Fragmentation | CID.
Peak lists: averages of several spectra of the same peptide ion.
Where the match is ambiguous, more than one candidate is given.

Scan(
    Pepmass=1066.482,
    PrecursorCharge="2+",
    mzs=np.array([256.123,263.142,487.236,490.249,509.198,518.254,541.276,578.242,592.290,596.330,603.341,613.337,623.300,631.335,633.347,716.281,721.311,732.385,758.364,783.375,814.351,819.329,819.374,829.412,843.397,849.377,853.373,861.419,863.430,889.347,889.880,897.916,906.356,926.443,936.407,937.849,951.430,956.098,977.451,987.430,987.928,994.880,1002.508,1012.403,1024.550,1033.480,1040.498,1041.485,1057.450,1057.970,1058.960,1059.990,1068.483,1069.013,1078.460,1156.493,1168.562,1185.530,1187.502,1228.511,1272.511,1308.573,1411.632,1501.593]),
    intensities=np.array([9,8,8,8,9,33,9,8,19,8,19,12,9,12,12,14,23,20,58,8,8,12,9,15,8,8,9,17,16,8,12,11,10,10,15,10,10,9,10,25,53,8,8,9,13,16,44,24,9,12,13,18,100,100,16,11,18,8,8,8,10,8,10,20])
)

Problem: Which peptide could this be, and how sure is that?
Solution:
1. GTPVYITEN(+0.98)GYSQWSDASR (0.99)

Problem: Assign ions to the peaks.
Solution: 256.12 b3 | 518.25 b5 | 603.34 a6 | 613.34 b6-18 | 631.34 b6 | 721.31 y6 | 732.39 b7 | 843.40 b8-18 | 849.38 y7 | 861.42 b8 | 936.41 y8 | 987.43 y17^2+ | 987.93 y17^2+ iso1 | 1033.48 b10 | 1057.45 prec-18^2+ | 1057.97 prec-17^2+ | 1156.49 y10 | 1411.63 b13 | 1501.59 y13

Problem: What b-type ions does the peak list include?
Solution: b3, b5, b6, b7, b8, b10 and b13.

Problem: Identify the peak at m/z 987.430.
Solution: m/z 987.430 represents y17^2+, namely the last 17 residues (PVYITENGYSQWSDASR), charge 2+.

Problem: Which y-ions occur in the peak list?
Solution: y6, y7, y8, y10, y13 and y17.